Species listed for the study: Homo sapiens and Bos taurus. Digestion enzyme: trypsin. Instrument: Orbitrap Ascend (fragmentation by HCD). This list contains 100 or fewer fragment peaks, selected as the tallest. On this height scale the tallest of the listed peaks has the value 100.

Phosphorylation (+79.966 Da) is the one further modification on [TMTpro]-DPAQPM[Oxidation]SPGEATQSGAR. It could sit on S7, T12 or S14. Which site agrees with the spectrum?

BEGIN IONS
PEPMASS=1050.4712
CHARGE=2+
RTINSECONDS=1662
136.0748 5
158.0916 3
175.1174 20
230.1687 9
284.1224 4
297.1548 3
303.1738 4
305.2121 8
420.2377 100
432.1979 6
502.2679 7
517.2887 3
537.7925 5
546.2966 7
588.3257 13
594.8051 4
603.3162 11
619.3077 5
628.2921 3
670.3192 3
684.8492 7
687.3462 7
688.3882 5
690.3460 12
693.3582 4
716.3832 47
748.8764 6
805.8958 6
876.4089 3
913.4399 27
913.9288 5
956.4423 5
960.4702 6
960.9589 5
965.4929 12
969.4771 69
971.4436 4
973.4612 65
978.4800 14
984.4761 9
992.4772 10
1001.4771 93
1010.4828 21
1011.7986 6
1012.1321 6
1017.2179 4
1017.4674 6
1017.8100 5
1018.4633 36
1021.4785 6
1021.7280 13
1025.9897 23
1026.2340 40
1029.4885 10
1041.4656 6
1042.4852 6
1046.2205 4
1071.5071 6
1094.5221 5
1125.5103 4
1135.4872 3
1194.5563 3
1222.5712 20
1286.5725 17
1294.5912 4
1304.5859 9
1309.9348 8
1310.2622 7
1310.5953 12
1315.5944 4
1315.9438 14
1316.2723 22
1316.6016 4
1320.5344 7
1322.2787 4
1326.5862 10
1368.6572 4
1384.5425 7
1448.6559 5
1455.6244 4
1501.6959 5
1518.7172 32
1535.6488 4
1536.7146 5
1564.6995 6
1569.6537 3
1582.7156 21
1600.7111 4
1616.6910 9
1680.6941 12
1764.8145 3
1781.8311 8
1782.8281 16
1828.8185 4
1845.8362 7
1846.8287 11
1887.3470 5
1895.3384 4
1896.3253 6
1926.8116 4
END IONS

Take y(6) at 619.3077, y(7) at 690.3460 and y(10) at 973.4612: this evidence fits S7 and not T12. Compatible with y(6) at 619.3077, y(7) at 690.3460 and y(10) at 973.4612: S7. Not compatible: S14. site: S7 | peptide: [TMTpro]-DPAQPM[Oxidation]S[Phospho]PGEATQSGAR.

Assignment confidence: high
Assigned peaks:
| m/z | ion |
|---|---|
| 158.0916 | y(1)-NH3 |
| 175.1174 | y(1) |
| 284.1224 | int PGE |
| 297.1548 | int PAQ |
| 303.1738 | y(3) |
| 305.2121 | cleaved tag |
| 420.2377 | b(1) |
| 517.2887 | b(2) |
| 588.3257 | b(3) |
| 619.3077 | y(6) |
| 688.3882 | a(4) |
| 690.3460 | y(7) |
| 716.3832 | b(4) |
| 876.4089 | y(9) |
| 956.4423 | y(10)-NH3 |
| 960.4702 | b(6) |
| 973.4612 | y(10) |
| 1001.4771 | parent-H3PO4²⁺ |
| 1018.4633 | parent-CH4SO²⁺ |
| 1029.4885 | b(7)-H3PO4 |
| 1041.4656 | parent-H2O²⁺ |
| 1042.4852 | y(11)-H3PO4 |
| 1286.5725 | y(13)-H3PO4 |
| 1384.5425 | y(13) |
| 1582.7156 | y(16)-H3PO4 |
| 1616.6910 | y(16)-CH4SO |
| 1680.6941 | y(16) |